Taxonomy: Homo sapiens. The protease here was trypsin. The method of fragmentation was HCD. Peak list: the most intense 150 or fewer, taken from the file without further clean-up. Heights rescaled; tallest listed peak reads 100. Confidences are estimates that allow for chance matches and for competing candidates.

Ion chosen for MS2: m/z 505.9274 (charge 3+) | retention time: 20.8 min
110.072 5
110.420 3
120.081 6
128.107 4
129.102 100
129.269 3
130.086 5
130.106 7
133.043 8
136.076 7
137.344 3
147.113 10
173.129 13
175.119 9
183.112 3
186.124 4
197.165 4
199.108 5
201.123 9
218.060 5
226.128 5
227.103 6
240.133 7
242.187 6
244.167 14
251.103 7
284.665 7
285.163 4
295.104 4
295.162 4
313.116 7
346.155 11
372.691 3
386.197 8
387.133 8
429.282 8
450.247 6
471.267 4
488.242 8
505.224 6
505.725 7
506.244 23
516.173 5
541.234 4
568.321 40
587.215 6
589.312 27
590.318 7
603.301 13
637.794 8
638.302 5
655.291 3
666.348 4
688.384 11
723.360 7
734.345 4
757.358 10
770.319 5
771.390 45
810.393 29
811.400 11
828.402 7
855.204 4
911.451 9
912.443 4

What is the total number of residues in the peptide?
Its length is 13 residues.

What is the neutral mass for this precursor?
1514.760 Da [(m/z − 1.00728) × 3].

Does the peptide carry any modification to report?
Yes, it has carbamidomethylation on C5 and carbamidomethylation on C9.

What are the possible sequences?
KLPEC[Carbamidomethyl]EAVC[Carbamidomethyl]GKPK, probability 99%

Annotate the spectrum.
147.113 -> y1 | 244.167 -> y2 | 429.282 -> y4 | 589.312 -> y5 | 295.162 -> y5++ | 688.384 -> y6 | 637.794 -> y11++ | 242.187 -> b2 | 757.358 -> b6 | 828.402 -> b7 | 129.102 -> y1-H2O | 130.086 -> y1-NH3 | 226.128 -> b4-NH3++ | 810.393 -> b7-H2O | 346.155 -> internal C[Carbamidomethyl]GK | 387.133 -> internal PEC[Carbamidomethyl] | 587.215 -> internal PEC[Carbamidomethyl]EA | 133.043 -> imm(C(cam)) | 130.106 -> y1-H2O M+1 | 590.318 -> y5 M+1 | 811.400 -> b7-H2O M+1

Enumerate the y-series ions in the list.
y1, y2, y4, y5, y6 and y11.

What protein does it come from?
Haptoglobin (HP, P00738), residues 141 to 153 (other genes whose proteins hold it: 1).

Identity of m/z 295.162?
The signal at m/z 295.162 is annotated y5++: the last 5 residues (CGKPK), charge 2+.

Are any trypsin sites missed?
1 (after K1).